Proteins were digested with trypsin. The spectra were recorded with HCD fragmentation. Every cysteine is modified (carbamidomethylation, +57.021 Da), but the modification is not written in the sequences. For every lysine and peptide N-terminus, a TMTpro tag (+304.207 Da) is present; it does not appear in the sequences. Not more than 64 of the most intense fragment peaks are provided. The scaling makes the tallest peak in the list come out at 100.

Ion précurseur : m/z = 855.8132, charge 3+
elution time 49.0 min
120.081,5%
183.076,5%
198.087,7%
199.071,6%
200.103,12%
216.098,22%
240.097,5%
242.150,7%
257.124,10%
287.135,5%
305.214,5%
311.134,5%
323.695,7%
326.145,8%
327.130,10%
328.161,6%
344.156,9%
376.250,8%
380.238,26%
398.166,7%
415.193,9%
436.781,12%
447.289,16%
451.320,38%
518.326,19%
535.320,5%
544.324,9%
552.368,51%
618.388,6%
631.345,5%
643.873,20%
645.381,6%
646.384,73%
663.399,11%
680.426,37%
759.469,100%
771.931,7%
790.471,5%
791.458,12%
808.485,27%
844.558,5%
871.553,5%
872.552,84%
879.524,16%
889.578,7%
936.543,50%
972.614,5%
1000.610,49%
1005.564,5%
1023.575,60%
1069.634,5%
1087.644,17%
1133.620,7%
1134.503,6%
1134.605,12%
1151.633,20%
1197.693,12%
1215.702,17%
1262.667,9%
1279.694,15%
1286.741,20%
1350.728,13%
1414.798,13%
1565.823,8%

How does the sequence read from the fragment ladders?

Precursor m/z = 855.8132, charge = 3+, neutral mass = 2564.418 Da.

y ions in order from the C-terminus, measured from water plus a proton (19.018):
y1 451.320: +432.302 = K(+304.21)
y2 552.368: +101.048 = T
y3 680.426: +128.058 = Q
y4 808.485: +128.059 = Q
y5 879.524: +71.039 = A
y6 936.543: +57.019 = G
y7 1023.575: +87.032 = S
y8 1151.633: +128.058 = Q
y9 1279.694: +128.061 = Q
y10 1350.728: +71.034 = A
y12 1565.823: +215.095 = a gap that could be N + T, or Q + S
Going from the last y ion to the whole peptide (MH+): 999.60 = an open gap

b series, read from the N-terminus, starting from a proton (1.007):
b1 376.250: +375.243 = A with the terminal +304.21
b2 447.289: +71.039 = A
b3 518.326: +71.037 = A
b4 646.384: +128.058 = Q
b5 759.469: +113.085 = L/I
b6 872.552: +113.083 = L/I
b7 1000.610: +128.058 = Q
b8 1087.644: +87.034 = S
b9 1215.702: +128.058 = Q
b10 1286.741: +71.039 = A
b11 1414.798: +128.057 = Q

The peptide assignment is AAAQLLQSQAQQSGAQQTK, for which the calculated mass is 2564.417 Da. The masses do not tell L from I, so that choice is not read from the ladders.

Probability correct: 99%
Fragment ions: 759.47 -> b5 | 872.55 -> b6 | 646.38 -> b4 | 1023.58 -> y7 | 552.37 -> y2 | 936.54 -> y6 | 1000.61 -> b7 | 451.32 -> y1 | 680.43 -> y3 | 808.49 -> y4 | 216.10 -> int(QS) | 1151.63 -> y8 | 1286.74 -> b10 | 518.33 -> b3 | 1087.64 -> b8 | 1215.70 -> b9 | 879.52 -> y5 | 447.29 -> b2 | 1279.69 -> y9 | 1350.73 -> y10 | 1414.80 -> b11 | 1197.69 -> b9-H2O | 791.46 -> y4-NH3 | 1134.61 -> y8-NH3 | 200.10 -> int(AQ) | 663.40 -> y3-NH3 | 257.12 -> int(QQ) | 344.16 -> int(QSQ) | 415.19 -> int(QSQA) | 1262.67 -> y9-NH3 | 326.15 -> int(QSQ-H2O) | 1565.82 -> y12 | 376.25 -> b1 | 242.15 -> int(QL) | 198.09 -> int(QS-H2O) | 1133.62 -> y8-H2O | 618.39 -> a4 | 328.16 -> int(QAQ) | 305.21 -> intact tag | 1005.56 -> y7-H2O | 1069.63 -> b8-H2O | 631.35 -> y9-H2O^2+ | 844.56 -> a6 | 790.47 -> y4-H2O | 287.14 -> int(SQA) | 972.61 -> a7